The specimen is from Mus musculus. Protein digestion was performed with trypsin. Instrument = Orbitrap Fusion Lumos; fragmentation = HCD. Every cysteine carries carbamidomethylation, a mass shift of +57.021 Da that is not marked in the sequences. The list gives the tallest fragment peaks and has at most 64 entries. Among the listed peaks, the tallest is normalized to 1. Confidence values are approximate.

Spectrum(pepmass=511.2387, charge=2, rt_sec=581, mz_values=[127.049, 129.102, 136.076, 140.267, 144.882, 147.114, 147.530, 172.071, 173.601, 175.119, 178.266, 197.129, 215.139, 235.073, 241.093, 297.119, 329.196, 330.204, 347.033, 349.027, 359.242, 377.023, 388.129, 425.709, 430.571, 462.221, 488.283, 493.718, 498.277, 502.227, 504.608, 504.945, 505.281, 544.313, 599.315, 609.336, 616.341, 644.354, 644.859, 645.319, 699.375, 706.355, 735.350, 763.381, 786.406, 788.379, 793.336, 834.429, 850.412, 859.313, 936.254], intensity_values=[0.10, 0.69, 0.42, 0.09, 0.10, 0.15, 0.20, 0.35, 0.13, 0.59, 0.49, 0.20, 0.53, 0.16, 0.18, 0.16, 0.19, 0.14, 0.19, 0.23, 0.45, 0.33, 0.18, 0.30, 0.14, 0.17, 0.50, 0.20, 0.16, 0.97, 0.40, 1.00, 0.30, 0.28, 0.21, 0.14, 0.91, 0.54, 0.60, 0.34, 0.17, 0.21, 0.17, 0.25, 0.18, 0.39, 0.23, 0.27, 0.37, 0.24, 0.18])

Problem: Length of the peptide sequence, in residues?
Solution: 9 amino acid residues.

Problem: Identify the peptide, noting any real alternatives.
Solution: GNSM(ox)QEALR - secure

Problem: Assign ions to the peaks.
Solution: 172.071 [b2] | 175.119 [y1] | 241.093 [b3-H2O] | 359.242 [y3] | 388.129 [b4-H2O] | 425.709 [y7^2] | 488.283 [y4] | 599.315 [y5-NH3] | 616.341 [y5] | 699.375 [y6-CH4SO] | 763.381 [y6] | 850.412 [y7]

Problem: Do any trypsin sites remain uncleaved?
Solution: Zero.

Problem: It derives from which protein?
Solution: Ketohexokinase (Khk, P97328), residues 271 to 279.